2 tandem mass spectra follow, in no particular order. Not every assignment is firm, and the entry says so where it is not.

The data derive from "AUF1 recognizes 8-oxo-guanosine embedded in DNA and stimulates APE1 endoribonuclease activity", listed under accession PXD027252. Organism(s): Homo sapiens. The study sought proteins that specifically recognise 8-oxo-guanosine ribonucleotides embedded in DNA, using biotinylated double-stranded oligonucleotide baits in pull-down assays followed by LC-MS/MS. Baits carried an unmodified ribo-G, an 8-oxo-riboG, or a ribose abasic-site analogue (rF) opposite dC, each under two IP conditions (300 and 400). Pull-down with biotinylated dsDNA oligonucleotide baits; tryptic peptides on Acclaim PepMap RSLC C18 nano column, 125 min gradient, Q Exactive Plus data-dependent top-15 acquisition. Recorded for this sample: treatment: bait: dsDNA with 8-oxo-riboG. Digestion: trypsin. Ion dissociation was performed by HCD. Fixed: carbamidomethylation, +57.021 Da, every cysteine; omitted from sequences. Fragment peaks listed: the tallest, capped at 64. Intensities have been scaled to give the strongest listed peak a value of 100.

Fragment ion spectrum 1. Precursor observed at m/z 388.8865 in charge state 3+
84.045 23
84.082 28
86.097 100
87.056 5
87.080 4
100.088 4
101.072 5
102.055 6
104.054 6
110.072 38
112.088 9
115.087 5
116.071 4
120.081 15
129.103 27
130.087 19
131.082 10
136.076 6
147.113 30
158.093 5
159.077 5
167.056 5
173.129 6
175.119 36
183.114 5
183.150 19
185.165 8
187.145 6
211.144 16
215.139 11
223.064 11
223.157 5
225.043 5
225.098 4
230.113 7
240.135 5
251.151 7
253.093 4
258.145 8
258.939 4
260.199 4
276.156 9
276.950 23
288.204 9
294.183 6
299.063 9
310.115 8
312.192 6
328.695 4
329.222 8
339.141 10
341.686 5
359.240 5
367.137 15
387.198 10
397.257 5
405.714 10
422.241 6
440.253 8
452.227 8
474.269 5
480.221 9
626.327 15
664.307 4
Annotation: no assignments
Candidate: none found

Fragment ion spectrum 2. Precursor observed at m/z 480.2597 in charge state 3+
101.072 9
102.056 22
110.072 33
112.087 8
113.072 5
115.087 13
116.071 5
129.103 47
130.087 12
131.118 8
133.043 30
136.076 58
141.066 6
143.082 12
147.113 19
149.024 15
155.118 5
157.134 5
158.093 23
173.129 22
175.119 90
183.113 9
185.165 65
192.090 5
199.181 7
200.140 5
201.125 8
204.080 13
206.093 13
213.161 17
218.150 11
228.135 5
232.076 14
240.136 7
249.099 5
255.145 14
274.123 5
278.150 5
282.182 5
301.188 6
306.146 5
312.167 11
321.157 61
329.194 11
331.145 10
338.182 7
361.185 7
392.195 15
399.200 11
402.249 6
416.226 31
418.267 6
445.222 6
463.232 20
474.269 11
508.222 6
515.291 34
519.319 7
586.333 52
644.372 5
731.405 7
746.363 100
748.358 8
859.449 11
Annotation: no assignments
Candidate: none found